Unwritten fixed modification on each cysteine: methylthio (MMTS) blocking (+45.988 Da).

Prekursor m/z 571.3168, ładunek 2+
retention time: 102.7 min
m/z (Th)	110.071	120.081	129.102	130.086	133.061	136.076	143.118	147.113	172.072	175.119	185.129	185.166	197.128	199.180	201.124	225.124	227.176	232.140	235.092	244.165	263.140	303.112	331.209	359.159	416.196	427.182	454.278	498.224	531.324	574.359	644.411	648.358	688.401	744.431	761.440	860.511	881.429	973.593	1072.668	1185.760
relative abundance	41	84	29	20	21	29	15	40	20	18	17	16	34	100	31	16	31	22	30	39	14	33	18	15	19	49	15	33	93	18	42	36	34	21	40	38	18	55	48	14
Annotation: y5 (531.32), b4 (427.18), y6 (644.41), a2 (197.13), b5 (498.22), y2 (232.14), y1 (175.12), y3 (331.21), b2 (225.12)
Top hit: [-17.0265]-QLSDAISIVGR, probability 0.99
Formula: C49H84N14O17; Monoisotopic mass: 1140.6139 Da; Share of listed intensity explained: 25%; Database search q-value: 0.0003; From protein: Exportin-2 (Cse1l, A0ABK0L107); Taxon: Rattus norvegicus

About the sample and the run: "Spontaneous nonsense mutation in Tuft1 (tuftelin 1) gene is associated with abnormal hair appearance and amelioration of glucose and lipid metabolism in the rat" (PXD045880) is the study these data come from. Sample organism: Rattus norvegicus. Experimental condition: strain: BXH6 recombinant inbred; material: liver; genotype: wild type. The proteins were cleaved with trypsin. The instrument in this experiment was Orbitrap Exploris 480; ions were fragmented by HCD.